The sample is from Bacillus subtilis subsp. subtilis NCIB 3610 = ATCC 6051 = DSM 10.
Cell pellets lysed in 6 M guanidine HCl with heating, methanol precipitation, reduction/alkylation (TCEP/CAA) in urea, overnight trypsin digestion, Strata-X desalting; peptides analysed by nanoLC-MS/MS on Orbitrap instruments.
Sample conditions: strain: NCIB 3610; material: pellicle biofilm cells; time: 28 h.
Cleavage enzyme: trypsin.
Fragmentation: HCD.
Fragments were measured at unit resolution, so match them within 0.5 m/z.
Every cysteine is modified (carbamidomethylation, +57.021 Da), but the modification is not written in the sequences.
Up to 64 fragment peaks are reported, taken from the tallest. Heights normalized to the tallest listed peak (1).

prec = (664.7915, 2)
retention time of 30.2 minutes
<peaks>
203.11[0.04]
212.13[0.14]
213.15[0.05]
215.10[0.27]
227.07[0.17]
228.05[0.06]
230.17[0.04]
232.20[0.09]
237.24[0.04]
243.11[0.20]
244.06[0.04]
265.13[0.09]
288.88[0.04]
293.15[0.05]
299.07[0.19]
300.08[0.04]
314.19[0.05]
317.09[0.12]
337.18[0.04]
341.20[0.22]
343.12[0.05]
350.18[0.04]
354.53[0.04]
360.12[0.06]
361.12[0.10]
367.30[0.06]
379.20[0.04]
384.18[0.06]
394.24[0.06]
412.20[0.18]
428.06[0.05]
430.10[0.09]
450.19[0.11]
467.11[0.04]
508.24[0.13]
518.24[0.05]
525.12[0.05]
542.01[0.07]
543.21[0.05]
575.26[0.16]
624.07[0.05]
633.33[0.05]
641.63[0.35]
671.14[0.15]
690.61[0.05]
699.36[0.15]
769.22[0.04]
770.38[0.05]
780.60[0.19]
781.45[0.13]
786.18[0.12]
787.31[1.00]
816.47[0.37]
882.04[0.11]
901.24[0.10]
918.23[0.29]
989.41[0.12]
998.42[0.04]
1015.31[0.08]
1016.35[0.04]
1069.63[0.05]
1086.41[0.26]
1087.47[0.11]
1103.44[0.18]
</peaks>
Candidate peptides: {"LEANDDYFEGR": "confident"}
PTMs: none; Elemental formula: C57H81N15O22; Matched intensity: 26%; From protein: Oligopeptide-binding protein AppA (appA, P42061); Residues: 224-234; Observed mass: 1327.568 Da
Marked peaks:
- a2 or y2-NH3, 215.10
- y2, 232.20
- b2, 243.11
- b3, 314.19
- y3-H2O, 343.12
- y3, 361.12
- b4, 428.06
- y4, 508.24
- b5-H2O, 525.12
- b5, 543.21
- y5, 671.14
- y6-NH3, 769.22
- y6, 786.18
- y7, 901.24
- y8-NH3, 998.42
- y8, 1015.31
- y8+i, 1016.35
- y9, 1086.41
- y9+i, 1087.47